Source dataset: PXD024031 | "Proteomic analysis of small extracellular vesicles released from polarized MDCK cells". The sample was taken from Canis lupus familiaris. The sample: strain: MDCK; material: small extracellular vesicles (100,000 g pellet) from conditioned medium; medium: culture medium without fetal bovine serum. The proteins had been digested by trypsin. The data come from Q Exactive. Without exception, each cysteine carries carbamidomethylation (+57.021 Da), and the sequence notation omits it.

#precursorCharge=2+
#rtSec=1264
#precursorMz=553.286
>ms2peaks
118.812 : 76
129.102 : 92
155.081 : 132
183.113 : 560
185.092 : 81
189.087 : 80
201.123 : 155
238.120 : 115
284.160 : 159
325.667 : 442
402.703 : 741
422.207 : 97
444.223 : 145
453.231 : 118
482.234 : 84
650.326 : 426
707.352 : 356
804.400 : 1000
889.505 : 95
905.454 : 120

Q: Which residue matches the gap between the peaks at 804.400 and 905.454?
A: Measured gap 101.054 versus residue mass 101.048: a match to threonine (T).

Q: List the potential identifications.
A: VTTPGPAYSGR
Probability correct: 0.99
Could also be: none close

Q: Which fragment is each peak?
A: 804.400 [y8]; 402.703 [y8++]; 183.113 [b2-H2O]; 325.667 [y6++]; 650.326 [y6]; 707.352 [y7]; 284.160 [b3-H2O]; 201.123 [b2]; 444.223 [y9-H2O++]; 155.081 [PG internal]; 905.454 [y9]; 453.231 [y9++]; 482.234 [y4]